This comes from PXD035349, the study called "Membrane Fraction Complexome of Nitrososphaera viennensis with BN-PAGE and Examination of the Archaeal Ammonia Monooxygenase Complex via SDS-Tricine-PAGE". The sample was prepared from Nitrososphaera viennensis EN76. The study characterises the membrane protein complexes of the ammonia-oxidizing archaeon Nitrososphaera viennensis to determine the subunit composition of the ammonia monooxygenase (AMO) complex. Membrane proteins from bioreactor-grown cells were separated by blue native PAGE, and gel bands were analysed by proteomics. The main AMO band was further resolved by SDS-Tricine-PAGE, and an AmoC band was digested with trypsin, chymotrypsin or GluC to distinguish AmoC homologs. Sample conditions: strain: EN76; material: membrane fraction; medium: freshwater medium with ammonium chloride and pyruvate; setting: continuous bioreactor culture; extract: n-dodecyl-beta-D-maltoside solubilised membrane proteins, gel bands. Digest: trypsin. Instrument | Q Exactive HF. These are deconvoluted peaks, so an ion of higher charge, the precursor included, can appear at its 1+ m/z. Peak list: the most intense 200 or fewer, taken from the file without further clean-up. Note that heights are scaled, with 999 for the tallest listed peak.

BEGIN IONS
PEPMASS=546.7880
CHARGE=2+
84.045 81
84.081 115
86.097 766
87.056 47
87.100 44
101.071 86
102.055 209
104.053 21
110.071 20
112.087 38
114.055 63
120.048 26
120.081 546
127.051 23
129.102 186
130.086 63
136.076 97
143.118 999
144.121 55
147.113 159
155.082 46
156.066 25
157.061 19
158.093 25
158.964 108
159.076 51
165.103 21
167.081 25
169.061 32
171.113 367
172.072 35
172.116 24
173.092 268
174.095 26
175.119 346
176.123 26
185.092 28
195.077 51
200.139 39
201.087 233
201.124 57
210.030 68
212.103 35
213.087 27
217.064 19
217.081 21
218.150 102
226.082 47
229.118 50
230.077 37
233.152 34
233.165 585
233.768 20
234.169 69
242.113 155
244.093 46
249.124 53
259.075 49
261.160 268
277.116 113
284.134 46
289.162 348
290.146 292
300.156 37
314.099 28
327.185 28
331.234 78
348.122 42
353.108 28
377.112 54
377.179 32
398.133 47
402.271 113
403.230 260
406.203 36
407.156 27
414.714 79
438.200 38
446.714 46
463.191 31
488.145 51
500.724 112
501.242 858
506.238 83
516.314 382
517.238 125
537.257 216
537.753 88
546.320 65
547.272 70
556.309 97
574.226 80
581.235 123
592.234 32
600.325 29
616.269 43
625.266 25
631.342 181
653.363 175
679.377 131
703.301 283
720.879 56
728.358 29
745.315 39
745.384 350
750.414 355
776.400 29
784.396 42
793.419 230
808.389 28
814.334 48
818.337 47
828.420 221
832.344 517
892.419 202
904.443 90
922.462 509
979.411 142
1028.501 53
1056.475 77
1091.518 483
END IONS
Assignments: 84.05: immonium E-H2O, 84.08: immonium K-NH3, 86.10: immonium L/I, 87.06: immonium N, 87.10: immonium L/I iso1, 102.06: immonium E, 129.10: y1-H2O, 130.09: y1-NH3, 136.08: immonium Y, 143.12: a2, 144.12: a2 iso1, 147.11: y1, 171.11: b2, 172.12: b2 iso1, 200.14: y2-H2O, 201.12: y2-NH3, 218.15: y2, 300.16: b3, 331.23: y3, 402.27: y4, 407.16: int. ENY, 463.19: int. NYNA, 516.31: y5, 679.38: y6, 745.32: b7-NH3, 776.40: y7-NH3, 793.42: y7, 922.46: y8
Top hit: AVENYNALAK (confident, 99%)
PTMs: none; Molecular formula: C48H77N13O16; Theoretical neutral mass: 1091.5611 Da; Error: +0.3 ppm; Matched intensity: 32%; Backbone bonds with an ion: 8 of 9; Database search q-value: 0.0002; Protein's organism: Nitrososphaera viennensis; Measured neutral mass: 1091.561 Da; Order taken from the database: A1-V2